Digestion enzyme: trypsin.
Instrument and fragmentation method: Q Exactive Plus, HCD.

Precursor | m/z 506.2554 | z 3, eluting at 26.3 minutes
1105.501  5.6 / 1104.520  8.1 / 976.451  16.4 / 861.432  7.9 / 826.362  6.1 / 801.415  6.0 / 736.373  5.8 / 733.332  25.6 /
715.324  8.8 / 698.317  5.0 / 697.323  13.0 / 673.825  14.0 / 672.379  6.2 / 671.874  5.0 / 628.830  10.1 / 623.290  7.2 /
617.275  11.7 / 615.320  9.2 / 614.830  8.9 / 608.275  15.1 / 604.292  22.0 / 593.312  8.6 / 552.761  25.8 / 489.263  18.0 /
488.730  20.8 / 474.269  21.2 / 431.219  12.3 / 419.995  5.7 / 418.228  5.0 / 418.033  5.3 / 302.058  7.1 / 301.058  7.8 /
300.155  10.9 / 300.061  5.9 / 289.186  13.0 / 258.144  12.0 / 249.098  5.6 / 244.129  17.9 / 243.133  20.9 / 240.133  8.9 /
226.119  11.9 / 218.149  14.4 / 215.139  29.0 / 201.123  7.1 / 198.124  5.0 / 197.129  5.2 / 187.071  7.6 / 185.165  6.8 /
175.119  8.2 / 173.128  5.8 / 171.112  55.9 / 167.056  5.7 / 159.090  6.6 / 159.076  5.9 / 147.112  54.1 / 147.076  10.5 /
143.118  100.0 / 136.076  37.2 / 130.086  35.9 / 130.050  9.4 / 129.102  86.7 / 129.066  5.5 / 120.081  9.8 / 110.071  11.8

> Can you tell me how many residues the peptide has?
Number of residues: 15.

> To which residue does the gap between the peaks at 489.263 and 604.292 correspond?
It works out to 115.029, which fits aspartate (D) (residue mass 115.027).

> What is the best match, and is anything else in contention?
AVLEGAN(deam)KEDAEAAK (confident)

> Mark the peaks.
int GA at 129.066, y1-H2O+ at 129.102, y1-NH3+ at 130.086, a2+ at 143.118, y1+ at 147.112, int EG-CO at 159.076, b2+ at 171.112, int EG at 187.071, y2-NH3+ at 201.123, int LE-CO at 215.139, y2+ at 218.149, int KE-H2O at 240.133, int LE at 243.133, int N(deam)K at 244.129, int KE at 258.144, y3+ at 289.186, int LEG at 300.155, y4+ at 418.228, y8++ at 431.219, y9++ at 488.730, y5+ at 489.263, y11++ at 552.761, y6+ at 604.292, y12-H2O++ at 608.275, y12++ at 617.275, y13++ at 673.825, y7-H2O+ at 715.324, y7+ at 733.332, y8+ at 861.432, y9+ at 976.451, y11+ at 1104.520

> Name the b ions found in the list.
b2.

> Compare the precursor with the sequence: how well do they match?
Expected m/z 506.2545; deviation +1.8 ppm.

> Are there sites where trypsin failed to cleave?
Missed sites: 1, after K8.